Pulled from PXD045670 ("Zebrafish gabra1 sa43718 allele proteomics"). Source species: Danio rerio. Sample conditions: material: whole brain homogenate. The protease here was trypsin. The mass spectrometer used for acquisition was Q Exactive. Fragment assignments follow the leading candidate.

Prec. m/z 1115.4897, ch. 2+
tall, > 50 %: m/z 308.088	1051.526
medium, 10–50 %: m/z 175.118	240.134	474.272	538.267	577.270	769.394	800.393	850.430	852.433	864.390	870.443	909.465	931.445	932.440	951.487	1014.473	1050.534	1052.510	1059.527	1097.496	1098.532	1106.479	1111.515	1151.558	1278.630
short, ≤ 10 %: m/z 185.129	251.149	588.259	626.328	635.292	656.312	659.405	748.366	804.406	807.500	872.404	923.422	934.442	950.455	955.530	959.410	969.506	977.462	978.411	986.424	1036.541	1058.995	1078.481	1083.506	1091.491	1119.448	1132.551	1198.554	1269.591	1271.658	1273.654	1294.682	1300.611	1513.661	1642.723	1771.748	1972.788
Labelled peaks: 635.292 = y5; 748.366 = y6 +L; 1014.473 = y8 +HE; 1111.515 = y9 +P; 1198.554 = y10 +S; 1269.591 = y11 +A; 1513.661 = y13 +DE; 1642.723 = y14 +E; 1771.748 = y15 +E; 588.259 = b5; 1119.448 = b10; 1106.479 = precursor-H2O(2+)
Possible identities:
* DSQKEEDEASPHELTEEEK	high
PTMs: none | Theoretical neutral mass: 2228.9557 Da | Intensity explained: 13% | Stretches of unproven order: D1-K4, D7-E8, H12-E13, T15-K19